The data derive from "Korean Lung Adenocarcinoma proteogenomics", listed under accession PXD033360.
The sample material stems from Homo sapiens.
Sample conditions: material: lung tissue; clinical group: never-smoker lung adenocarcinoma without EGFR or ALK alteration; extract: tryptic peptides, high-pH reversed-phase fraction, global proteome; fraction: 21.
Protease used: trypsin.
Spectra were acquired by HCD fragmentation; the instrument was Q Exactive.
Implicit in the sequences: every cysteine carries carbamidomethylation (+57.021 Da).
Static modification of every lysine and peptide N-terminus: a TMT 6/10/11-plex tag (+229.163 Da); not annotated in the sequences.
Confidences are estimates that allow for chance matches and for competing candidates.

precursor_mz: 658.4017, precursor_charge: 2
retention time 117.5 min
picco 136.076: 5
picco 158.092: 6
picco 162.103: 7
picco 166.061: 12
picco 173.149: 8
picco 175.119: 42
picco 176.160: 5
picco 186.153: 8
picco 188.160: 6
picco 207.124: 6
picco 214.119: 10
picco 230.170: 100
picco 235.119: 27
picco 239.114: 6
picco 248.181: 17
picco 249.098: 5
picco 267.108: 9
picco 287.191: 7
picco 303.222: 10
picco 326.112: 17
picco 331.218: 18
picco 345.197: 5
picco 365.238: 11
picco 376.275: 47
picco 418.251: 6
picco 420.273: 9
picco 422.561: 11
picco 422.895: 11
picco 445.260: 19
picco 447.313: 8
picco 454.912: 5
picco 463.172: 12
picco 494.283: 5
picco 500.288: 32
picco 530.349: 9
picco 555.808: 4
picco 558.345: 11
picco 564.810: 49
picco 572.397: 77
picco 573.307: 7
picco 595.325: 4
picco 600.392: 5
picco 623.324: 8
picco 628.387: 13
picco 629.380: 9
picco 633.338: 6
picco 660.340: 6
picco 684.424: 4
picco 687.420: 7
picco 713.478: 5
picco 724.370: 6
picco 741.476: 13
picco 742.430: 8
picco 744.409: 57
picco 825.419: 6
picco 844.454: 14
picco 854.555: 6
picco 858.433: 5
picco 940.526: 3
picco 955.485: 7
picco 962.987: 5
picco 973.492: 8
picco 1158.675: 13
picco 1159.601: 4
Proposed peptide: TNLADPVK
Chance of being right: 0.99
Modifications: only the fixed ones
Calculated mass: 1314.7913 Da
Error: -1.9 ppm
Cleavages seen: 6 of 7
Source protein: Dehydrogenase/reductase SDR family member 9 (DHRS9, Q9BPW9)
Taxon: Homo sapiens
Stretches of unproven order: P6-V7
Fragment ions:
picco 136.076: 5 [unknown]
picco 158.092: 6 [unknown]
picco 162.103: 7 [unknown]
picco 166.061: 12 [unknown]
picco 173.149: 8 [unknown]
picco 175.119: 42 [unknown]
picco 176.160: 5 [unknown]
picco 186.153: 8 [unknown]
picco 188.160: 6 [unknown]
picco 207.124: 6 [unknown]
picco 214.119: 10 [unknown]
picco 230.170: 100 [cleaved tag]
picco 235.119: 27 [unknown]
picco 239.114: 6 [unknown]
picco 248.181: 17 [unknown]
picco 249.098: 5 [unknown]
picco 267.108: 9 [unknown]
picco 287.191: 7 [unknown]
picco 303.222: 10 [a1]
picco 326.112: 17 [unknown]
picco 331.218: 18 [b1]
picco 345.197: 5 [unknown]
picco 365.238: 11 [unknown]
picco 376.275: 47 [y1]
picco 418.251: 6 [unknown]
picco 420.273: 9 [unknown]
picco 422.561: 11 [unknown]
picco 422.895: 11 [unknown]
picco 445.260: 19 [b2]
picco 447.313: 8 [unknown]
picco 454.912: 5 [unknown]
picco 463.172: 12 [unknown]
picco 494.283: 5 [unknown]
picco 500.288: 32 [unknown]
picco 530.349: 9 [a3]
picco 555.808: 4 [unknown]
picco 558.345: 11 [b3]
picco 564.810: 49 [unknown]
picco 572.397: 77 [y3]
picco 573.307: 7 [unknown]
picco 595.325: 4 [unknown]
picco 600.392: 5 [unknown]
picco 623.324: 8 [unknown]
picco 628.387: 13 [unknown]
picco 629.380: 9 [b4]
picco 633.338: 6 [unknown]
picco 660.340: 6 [unknown]
picco 684.424: 4 [unknown]
picco 687.420: 7 [y4]
picco 713.478: 5 [unknown]
picco 724.370: 6 [unknown]
picco 741.476: 13 [unknown]
picco 742.430: 8 [unknown]
picco 744.409: 57 [b5]
picco 825.419: 6 [unknown]
picco 844.454: 14 [unknown]
picco 854.555: 6 [unknown]
picco 858.433: 5 [unknown]
picco 940.526: 3 [b7]
picco 955.485: 7 [unknown]
picco 962.987: 5 [unknown]
picco 973.492: 8 [unknown]
picco 1158.675: 13 [unknown]
picco 1159.601: 4 [unknown]